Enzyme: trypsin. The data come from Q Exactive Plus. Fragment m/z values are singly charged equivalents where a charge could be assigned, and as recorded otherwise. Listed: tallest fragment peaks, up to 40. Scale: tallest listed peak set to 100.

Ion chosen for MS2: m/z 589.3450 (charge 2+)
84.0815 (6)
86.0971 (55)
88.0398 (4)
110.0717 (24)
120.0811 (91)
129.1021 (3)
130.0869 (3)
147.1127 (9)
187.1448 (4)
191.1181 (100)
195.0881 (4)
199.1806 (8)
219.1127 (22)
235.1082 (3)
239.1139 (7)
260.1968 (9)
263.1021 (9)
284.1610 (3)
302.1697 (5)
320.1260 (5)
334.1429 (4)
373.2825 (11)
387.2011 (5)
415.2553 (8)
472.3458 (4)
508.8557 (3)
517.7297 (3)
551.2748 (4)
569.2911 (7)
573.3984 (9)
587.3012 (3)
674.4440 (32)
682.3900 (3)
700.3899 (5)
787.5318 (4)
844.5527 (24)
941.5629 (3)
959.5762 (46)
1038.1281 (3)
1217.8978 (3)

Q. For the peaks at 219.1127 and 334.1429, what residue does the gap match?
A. Peak-to-peak difference 115.0302; matches aspartate (D), residue mass 115.0269.

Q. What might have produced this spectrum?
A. AFDGLTTVLIK (prob. 99%)

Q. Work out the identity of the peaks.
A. 84.0815: imm(K-NH3) | 86.0971: imm(L/I) | 88.0398: imm(D) | 120.0811: imm(F) | 129.1021: y1-H2O | 130.0869: y1-NH3 | 147.1127: y1 | 191.1181: a2 | 219.1127: b2 | 235.1082: FD-CO internal | 260.1968: y2 | 263.1021: FD internal | 284.1610: TTV-H2O internal | 302.1697: TTV internal | 320.1260: FDG internal | 334.1429: b3 | 373.2825: y3 | 415.2553: LTTV internal | 472.3458: y4 | 573.3984: y5 | 674.4440: y6 | 787.5318: y7 | 844.5527: y8 | 941.5629: y9-H2O | 959.5762: y9

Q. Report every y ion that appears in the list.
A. y1, y2, y3, y4, y5, y6, y7, y8 and y9.

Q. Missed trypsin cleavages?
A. Missed sites: 0.

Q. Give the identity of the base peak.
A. The ion at m/z 191.1181 is a2, corresponding to the first 2 residues (AF), charge 1+, minus CO.